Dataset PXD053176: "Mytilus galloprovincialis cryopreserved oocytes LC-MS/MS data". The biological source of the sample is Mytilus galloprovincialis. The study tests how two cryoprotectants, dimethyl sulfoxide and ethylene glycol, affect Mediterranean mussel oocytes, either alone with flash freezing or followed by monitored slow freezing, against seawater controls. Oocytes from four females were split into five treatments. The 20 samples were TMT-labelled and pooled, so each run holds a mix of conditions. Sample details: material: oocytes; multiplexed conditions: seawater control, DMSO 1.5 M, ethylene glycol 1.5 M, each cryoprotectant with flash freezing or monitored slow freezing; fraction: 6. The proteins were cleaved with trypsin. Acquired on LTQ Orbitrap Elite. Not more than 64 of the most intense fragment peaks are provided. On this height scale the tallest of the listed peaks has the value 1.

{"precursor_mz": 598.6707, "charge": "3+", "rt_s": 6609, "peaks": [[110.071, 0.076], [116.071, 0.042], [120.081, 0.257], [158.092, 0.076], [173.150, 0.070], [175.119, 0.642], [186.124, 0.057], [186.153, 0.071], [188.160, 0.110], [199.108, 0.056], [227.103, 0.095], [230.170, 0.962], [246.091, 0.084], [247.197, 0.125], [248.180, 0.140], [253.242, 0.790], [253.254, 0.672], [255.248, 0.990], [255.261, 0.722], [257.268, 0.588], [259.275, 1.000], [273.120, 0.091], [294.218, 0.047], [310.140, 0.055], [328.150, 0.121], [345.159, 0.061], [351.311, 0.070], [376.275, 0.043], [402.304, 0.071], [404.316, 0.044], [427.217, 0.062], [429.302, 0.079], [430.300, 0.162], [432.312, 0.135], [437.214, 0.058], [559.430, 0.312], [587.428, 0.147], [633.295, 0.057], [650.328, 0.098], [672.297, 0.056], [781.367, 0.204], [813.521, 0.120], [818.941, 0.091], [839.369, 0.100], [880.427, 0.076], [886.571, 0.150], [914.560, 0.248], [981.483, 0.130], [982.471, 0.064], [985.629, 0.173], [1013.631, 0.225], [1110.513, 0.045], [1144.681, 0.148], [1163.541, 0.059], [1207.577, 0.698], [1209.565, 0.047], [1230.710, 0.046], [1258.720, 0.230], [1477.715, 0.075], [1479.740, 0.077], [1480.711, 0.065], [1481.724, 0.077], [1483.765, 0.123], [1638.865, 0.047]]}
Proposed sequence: (+229.16)-K(+229.16)PETVMNVFDR (0.99)
Modifications: a TMT 6/10/11-plex tag on the N-terminus and a TMT 6/10/11-plex tag on K1
Molecular formula: C74[13C]8H134N18[15N]2O22S
Monoisotopic mass: 1792.9911 Da
Matched intensity: 38%
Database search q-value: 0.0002
From protein: Arginine-hydroxylase NDUFAF5, mitochondrial (MGAL_10B080568, A0A8B6C1P0)
Position in protein: 40-50
Observed mass: 1792.990 Da
Order not fixed by the main ion series: P2-E3, F9-D10
Fragment annotation:
mz,ion
120.081,Imm-F
158.092,y_1-NH3
175.119,y_1
230.170,tag ion
273.120,y_2-NH3
294.218,b_1 2+
310.140,internal PET-H2O
328.150,internal PET
345.159,internal VMN
427.217,internal PETV
437.214,y_3
559.430,a_1
587.428,b_1
633.295,y_5-NH3
650.328,y_5
781.367,y_6
813.521,b_3
880.427,y_7
981.483,y_8
1013.631,b_5
1144.681,b_6
1207.577,y_10
1258.720,b_7